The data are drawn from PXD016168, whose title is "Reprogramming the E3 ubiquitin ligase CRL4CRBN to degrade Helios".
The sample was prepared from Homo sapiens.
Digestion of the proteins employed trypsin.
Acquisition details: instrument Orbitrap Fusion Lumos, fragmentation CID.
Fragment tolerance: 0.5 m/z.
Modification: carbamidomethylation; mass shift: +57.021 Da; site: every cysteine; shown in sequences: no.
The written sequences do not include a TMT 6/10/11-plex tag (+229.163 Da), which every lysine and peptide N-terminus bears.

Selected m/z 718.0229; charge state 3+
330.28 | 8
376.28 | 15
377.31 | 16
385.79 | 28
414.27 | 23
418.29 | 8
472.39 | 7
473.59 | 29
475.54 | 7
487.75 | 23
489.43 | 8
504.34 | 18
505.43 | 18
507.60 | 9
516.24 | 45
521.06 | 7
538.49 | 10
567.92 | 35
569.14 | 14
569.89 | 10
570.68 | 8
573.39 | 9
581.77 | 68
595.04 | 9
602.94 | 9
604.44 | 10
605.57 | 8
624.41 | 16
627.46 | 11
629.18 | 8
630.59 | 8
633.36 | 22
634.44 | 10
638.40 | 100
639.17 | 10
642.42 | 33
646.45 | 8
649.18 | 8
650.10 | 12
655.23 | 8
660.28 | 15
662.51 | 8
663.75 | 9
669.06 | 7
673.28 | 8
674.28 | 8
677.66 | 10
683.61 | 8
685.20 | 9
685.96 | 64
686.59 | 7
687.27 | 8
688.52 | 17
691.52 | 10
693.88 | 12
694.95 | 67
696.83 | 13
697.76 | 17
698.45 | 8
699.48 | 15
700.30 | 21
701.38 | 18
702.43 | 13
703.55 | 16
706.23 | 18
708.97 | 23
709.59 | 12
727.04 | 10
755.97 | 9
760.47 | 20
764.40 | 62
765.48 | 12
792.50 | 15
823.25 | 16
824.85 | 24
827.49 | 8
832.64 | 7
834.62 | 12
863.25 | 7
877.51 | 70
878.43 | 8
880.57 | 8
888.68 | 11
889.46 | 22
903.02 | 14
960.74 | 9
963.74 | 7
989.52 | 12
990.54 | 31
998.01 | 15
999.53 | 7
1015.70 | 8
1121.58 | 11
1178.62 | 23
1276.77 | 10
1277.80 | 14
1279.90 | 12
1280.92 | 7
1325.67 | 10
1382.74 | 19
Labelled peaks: 504.34 is y4 | 633.36 is y5 | 764.40 is y6 | 877.51 is y7 | 990.54 is y8 | 1121.58 is y9 | 1178.62 is y10 | 1325.67 is y11 | 1382.74 is y12 | 755.97 is y13++ | 888.68 is y15++ | 377.31 is b1 | 505.43 is b2 | 642.42 is b3 | 385.79 is b4++ | 827.49 is b5 | 414.27 is b5++ | 516.24 is b7++ | 581.77 is b8++ | 638.40 is b9++ | 694.95 is b10++ | 760.47 is b11++ | 889.46 is b13++ | 989.52 is b15++ | 624.41 is b3-H2O | 685.96 is b10-H2O++ | 824.85 is b12++ or y14++ | 634.44 is y5 M+1 | 765.48 is y6 M+1 | 878.43 is y7 M+1
Peptide candidates: {"FQHQGFGMLLMEEAER": "99%"}
Molecular formula: C92[13C]4H147N24[15N]O27S2
Calculated mass: 2151.0444 Da
Error: +1.1 ppm
Matched intensity: 52%
Bond coverage: 14 of 15
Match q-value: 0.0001
Source protein: Elongator complex protein 3 (ELP3, Q9H9T3)
Position in protein: 492-507
Species: Homo sapiens
Precursor neutral mass: 2151.047 Da
Order not shown by the fragments: A14-E15